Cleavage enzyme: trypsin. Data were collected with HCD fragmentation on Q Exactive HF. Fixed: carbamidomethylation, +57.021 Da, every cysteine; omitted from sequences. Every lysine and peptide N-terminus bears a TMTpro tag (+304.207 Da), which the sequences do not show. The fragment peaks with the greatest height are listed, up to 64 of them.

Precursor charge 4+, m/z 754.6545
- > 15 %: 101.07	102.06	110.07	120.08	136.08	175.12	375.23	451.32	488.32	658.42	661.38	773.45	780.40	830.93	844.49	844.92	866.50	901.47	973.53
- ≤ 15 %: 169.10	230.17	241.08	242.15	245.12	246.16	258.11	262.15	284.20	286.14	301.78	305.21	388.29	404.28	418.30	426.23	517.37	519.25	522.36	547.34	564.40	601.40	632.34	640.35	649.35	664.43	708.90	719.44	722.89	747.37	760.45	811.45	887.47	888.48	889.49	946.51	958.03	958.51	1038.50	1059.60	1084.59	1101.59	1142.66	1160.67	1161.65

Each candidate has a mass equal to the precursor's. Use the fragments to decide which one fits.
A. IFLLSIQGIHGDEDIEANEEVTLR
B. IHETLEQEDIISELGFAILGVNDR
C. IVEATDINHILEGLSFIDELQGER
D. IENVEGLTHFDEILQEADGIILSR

IENVEGLTHFDEILQEADGIILSR, listed as D. How many b and y ions match? 3 for A, 2 for B, 5 for C and 22 for D.

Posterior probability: 99%
Fragment ions: 101.07 is immonium Q | 102.06 is immonium E | 110.07 is immonium H | 120.08 is immonium F | 175.12 is y1 | 242.15 is int. LQ | 245.12 is y2-NH3 | 258.11 is int. QE | 262.15 is y2 | 284.20 is int. GII | 286.14 is int. VEG | 305.21 is cleaved tag | 375.23 is y3 | 418.30 is b1 | 488.32 is y4 | 547.34 is b2 | 601.40 is y5 | 640.35 is b9-H2O^2+ | 649.35 is b9^2+ | 658.42 is y6 | 661.38 is b3 | 722.89 is b10^2+ | 760.45 is b4 | 773.45 is y7 | 780.40 is b11^2+ | 844.49 is y8 | 844.92 is b12^2+ | 889.49 is b5 | 901.47 is b13^2+ | 946.51 is b6 | 973.53 is y9 | 1059.60 is b7 | 1101.59 is y10